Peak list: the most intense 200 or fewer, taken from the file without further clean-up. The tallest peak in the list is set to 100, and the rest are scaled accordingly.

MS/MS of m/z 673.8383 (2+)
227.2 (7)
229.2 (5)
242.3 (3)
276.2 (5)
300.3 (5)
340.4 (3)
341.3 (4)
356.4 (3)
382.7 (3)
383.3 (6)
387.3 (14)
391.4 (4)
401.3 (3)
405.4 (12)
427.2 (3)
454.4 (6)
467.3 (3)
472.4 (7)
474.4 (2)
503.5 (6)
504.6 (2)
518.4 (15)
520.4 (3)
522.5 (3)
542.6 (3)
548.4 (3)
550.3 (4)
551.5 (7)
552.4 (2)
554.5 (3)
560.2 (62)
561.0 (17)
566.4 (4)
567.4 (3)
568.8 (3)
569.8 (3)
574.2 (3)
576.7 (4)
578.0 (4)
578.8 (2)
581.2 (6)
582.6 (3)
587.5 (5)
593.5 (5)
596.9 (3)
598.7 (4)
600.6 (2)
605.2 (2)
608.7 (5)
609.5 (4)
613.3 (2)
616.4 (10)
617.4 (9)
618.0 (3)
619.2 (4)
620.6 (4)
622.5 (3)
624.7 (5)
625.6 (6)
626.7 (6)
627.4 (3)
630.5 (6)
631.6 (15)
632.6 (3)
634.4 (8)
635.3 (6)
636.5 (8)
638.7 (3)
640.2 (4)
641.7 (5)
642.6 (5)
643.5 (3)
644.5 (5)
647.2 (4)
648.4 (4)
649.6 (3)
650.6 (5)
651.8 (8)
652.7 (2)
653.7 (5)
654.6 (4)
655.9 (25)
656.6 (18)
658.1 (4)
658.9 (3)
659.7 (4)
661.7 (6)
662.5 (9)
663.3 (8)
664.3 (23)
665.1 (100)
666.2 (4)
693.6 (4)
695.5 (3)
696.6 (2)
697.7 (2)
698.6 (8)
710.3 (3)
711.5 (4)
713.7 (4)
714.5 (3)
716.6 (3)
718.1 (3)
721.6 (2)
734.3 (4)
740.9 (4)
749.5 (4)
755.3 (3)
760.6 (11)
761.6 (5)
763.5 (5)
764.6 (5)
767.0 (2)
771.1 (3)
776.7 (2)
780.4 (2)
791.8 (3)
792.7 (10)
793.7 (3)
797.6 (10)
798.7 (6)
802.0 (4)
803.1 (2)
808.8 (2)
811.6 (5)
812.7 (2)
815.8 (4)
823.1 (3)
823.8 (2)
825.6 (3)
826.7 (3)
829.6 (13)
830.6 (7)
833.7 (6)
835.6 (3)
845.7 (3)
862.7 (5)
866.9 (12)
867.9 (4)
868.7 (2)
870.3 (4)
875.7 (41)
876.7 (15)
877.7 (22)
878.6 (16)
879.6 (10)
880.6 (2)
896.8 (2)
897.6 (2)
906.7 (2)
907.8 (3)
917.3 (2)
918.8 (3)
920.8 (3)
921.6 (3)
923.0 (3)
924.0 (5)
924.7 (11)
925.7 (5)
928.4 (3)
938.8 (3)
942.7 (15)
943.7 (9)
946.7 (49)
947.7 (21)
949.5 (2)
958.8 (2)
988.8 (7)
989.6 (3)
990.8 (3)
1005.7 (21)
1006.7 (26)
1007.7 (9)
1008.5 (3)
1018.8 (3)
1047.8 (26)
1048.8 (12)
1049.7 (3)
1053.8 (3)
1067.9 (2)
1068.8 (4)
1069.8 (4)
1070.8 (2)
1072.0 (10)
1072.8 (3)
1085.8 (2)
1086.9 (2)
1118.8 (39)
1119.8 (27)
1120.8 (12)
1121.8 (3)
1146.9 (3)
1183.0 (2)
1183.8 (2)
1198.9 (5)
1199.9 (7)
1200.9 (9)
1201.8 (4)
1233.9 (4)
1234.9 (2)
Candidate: LDATADELIEEK, confident, 99%
Modifications: none | Molecular formula: C57H95N13O24 | Calculated mass: 1345.6613 Da | Precursor error: +0.6 ppm | Intensity explained: 40% | Bond coverage: 9 of 11 | Stretches of unproven order: L1-D2
Peak annotations: y3-H2O+ 387.3, y3+ 405.4, y4+ 518.4, y10++ 560.2, b6+ 587.5, y5+ 631.6, y5+ isotope 632.6, p-H2O++ 665.1, b7+ 716.6, y6+ 760.6, y6+ isotope 761.6, b8-H2O+ 811.6, b8-H2O+ isotope 812.7, b8+ 829.6, b8+ isotope 830.6, y7+ 875.7, y7+ isotope 876.7, b9-H2O+ 924.7, b9-H2O+ isotope 925.7, b9+ 942.7, b9+ isotope 943.7, y8+ 946.7, y8+ isotope 947.7, y9+ 1047.8, y9+ isotope 1048.8, y10+ 1118.8, y10+ isotope 1119.8, b11+ 1200.9, b11+ isotope 1201.8

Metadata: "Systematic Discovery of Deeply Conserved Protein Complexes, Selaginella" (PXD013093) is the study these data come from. The sample was sourced from Selaginella moellendorffii. The sample: run type: fraction series; material: green tissue; extract: native protein extract, size exclusion chromatography; fraction: SEC fraction 12. Proteins were subjected to digestion with trypsin. MS instrument: Orbitrap Fusion Lumos. Expect fragment mass errors of up to 0.5 m/z.